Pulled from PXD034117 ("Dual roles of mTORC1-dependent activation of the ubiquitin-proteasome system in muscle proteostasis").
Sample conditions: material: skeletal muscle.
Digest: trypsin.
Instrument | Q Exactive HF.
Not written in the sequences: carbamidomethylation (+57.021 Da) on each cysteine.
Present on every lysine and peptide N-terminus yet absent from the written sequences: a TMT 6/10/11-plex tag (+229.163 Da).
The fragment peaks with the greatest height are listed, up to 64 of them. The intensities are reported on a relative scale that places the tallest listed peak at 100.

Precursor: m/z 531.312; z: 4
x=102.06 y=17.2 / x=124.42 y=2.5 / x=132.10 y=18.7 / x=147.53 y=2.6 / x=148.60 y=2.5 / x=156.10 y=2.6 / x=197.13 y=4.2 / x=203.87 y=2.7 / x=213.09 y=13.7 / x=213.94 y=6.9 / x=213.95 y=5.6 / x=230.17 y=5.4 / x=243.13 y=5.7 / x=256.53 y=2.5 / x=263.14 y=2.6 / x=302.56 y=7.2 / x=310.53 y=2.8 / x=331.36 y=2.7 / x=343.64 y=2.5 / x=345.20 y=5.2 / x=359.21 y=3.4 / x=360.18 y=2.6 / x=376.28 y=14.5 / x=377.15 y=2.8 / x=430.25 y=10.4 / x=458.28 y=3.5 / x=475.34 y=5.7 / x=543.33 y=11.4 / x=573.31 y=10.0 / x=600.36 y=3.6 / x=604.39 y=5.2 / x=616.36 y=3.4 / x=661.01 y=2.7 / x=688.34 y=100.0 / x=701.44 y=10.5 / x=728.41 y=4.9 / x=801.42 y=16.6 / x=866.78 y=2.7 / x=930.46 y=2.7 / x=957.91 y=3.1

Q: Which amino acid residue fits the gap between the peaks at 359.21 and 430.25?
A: gap=71.04; residue=alanine (A); residue mass=71.04

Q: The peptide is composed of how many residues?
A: Its length is 16 residues.

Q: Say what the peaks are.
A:
- y1 +K, 376.28
- y2 +V, 475.34
- y3 +E, 604.39
- y4 +P, 701.44
- b1 +E, 359.21
- b2 +A, 430.25
- b3 +I, 543.33
- b4 +G, 600.36
- b5 +Q, 728.41
- imm(E), 102.06
- tag ion, 230.17

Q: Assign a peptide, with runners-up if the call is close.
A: EAIGQGTPIPDLPEVK
Match probability: 99%

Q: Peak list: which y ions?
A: y1, y2, y3 and y4.

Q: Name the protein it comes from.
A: Nebulin (Neb, A0A571BF58), residues 6946 to 6961; number of other genes with the same peptide: 1.

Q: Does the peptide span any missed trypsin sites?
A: No missed sites.

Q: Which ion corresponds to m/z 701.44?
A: The annotation at m/z 701.44 is y4, which stands for the last 4 residues (PEVK), charge 1+.